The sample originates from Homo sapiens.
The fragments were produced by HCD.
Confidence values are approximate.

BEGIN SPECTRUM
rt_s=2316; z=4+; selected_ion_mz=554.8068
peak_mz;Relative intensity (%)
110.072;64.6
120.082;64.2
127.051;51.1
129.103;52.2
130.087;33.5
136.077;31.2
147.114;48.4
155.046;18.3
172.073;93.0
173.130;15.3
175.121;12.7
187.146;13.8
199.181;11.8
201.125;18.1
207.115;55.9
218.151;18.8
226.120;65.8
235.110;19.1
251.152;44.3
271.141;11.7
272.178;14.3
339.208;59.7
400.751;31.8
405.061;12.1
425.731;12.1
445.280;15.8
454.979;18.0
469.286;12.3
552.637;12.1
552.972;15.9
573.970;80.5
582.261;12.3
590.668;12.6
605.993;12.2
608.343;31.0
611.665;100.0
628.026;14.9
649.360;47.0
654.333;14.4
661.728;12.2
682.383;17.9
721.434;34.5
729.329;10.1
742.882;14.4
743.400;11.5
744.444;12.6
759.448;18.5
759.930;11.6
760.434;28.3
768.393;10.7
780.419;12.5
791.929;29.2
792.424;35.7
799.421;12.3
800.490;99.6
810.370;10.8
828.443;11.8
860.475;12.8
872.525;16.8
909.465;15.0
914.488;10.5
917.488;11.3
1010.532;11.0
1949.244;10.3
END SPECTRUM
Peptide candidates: {"GNVLLHEM[+15.9949]QIQHPTASLIAK": "90%"}
Modifications: oxidation on M8
Calculated monoisotopic mass: 2215.1783 Da
Mass error: +8.9 ppm
Intensity explained: 48%
Backbone bonds with an ion: 8 of 19
Species: Homo sapiens
Measured neutral mass: 2215.198 Da
Peak assignments: {"y1 +K": 147.11, "y2 +A": 218.15, "y8": 800.49, "y8²⁺": 400.75, "y14²⁺": 791.93, "y15³⁺ +H": 573.97, "y16³⁺ +L": 611.67, "y17³⁺ +L": 649.36, "y18³⁺ +V": 682.38, "b2 +GN": 172.07, "b3 +V": 271.14, "y1-H2O": 129.10, "y1-NH3": 130.09, "y2-NH3": 201.13, "b2-NH3": 155.05, "int. LH": 251.15, "immonium H": 110.07, "y14²⁺+i": 792.42}